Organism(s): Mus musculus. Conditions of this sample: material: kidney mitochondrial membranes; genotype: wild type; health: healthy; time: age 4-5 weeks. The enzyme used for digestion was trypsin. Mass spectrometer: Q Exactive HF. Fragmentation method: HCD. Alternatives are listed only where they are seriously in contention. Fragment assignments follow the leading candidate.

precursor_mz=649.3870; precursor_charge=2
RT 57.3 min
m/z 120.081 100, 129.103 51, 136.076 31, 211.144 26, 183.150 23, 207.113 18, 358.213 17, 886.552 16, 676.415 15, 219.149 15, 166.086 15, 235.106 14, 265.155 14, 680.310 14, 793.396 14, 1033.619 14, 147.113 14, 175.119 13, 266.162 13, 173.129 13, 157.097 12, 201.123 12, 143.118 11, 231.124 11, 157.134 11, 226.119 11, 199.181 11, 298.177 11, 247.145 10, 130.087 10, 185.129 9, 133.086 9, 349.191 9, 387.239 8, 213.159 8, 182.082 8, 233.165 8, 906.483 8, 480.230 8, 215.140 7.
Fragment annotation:
Imm-F 120.081
y1 166.086
y2-H2O 247.145
y2 265.155
b2 266.162
int(PSL) 298.177
int(PLF) 358.213
b7++ 387.239
b6 676.415
b8 886.552
b9 1033.619
Top candidate: KHPSLIPLFVF
Probability correct: 99%
Mods: none
Explained intensity: 36%
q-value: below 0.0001
Protein match: Cytochrome c oxidase subunit NDUFA4 (Ndufa4, Q62425)
Organism: Mus musculus